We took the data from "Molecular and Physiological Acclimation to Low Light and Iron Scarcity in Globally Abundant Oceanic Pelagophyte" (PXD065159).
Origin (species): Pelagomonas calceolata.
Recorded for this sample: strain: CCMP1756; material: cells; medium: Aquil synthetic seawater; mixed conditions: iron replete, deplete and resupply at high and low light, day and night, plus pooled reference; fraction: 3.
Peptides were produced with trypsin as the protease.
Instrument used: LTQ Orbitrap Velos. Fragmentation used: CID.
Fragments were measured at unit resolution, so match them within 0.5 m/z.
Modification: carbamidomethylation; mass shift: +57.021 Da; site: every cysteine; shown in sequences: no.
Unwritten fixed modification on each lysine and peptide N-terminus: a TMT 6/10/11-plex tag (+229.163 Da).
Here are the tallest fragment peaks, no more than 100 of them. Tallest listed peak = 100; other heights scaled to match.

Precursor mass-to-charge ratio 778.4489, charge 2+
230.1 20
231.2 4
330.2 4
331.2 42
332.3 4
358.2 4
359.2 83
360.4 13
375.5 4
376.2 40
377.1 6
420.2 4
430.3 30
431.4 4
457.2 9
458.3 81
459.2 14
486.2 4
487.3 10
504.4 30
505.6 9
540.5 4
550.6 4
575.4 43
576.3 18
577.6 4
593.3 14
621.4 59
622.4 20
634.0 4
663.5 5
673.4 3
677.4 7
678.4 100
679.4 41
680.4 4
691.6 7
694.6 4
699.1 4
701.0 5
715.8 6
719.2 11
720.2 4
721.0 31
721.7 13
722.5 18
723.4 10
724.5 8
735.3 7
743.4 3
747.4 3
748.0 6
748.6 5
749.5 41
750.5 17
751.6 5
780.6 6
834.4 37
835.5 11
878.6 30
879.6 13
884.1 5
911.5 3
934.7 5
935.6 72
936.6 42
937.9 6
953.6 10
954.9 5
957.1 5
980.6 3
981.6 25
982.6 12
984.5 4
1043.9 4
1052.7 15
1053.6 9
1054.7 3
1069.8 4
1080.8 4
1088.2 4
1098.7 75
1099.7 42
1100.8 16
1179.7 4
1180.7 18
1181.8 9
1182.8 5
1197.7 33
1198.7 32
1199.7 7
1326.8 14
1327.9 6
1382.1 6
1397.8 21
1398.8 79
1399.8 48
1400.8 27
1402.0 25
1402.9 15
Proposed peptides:
- EVYGVGFAQK, 0.98
PTMs: only the fixed ones; Calculated mass: 1554.8812 Da; Explained intensity: 65%; Bonds covered: 8 of 9; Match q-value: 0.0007; Measured neutral mass: 1554.883 Da
Annotation: 331.2 a1; 358.2 y1-H2O; 359.2 b1; 360.4 b1 iso1; 376.2 y1; 377.1 y1 iso1; 430.3 a2; 458.3 b2; 459.2 b2 iso1; 487.3 y2-NH3; 504.4 y2; 575.4 y3; 576.3 y3 iso1; 593.3 a3; 621.4 b3; 622.4 b3 iso1; 678.4 b4; 679.4 b4 iso1; 722.5 y4; 723.4 y4 iso1; 834.4 b6; 835.5 b6 iso1; 878.6 y6; 879.6 y6 iso1; 935.6 y7; 936.6 y7 iso1; 981.6 b7; 982.6 b7 iso1; 1052.7 b8; 1053.6 b8 iso1; 1098.7 y8; 1099.7 y8 iso1; 1179.7 y9-H2O; 1180.7 b9 or y9-NH3; 1197.7 y9; 1198.7 y9 iso1